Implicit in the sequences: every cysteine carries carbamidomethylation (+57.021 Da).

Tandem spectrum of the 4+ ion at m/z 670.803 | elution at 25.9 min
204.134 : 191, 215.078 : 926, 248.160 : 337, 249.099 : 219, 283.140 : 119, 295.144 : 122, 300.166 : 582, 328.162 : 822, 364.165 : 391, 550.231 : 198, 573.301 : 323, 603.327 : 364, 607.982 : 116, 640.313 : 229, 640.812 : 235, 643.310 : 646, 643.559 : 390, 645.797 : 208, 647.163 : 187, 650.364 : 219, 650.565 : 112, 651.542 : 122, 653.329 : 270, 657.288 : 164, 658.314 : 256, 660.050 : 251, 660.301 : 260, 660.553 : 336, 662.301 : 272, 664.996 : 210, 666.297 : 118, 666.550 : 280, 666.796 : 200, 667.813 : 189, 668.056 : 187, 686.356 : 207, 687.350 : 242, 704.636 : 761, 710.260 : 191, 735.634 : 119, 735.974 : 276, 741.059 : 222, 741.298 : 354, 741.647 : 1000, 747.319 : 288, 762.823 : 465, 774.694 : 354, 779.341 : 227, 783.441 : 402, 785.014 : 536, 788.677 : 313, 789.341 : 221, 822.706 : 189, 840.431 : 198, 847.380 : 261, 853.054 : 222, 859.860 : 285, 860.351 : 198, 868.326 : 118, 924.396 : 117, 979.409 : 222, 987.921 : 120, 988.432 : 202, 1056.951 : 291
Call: [+43.0058]-GNLIQHQQGHTGERAYHCGECGK (prob. 99%)
Chemical formula: C108H166N40O37S2
Calculated mass: 2679.1779 Da
Precursor neutral mass: 2679.183 Da
Fragment annotation: y2+ 204.134 | b2+ 215.078 | a3+ 300.166 | b3+ 328.162 | y3+ 364.165 | y5+ 550.231 | y22++++ 645.797 | precursor-H2O++++ 666.297 | precursor-NH3++++ 666.550 | precursor-NH3++++ isotope 666.796 | y18+++ 704.636 | y6+ 710.260 | y19+++ 747.319 | y13++ 762.823 | y20+++ 785.014 | y21+++ 822.706 | y15++ 859.860 | y17-NH3++ 979.409 | y17++ 987.921

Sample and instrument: The analysed material came from Homo sapiens. The sample: strain: U2OS; treatment: untreated; time: 0 h; extract: His10-SUMO-2 conjugate purification (denaturing). The protease used was trypsin. Method used for fragmentation: HCD.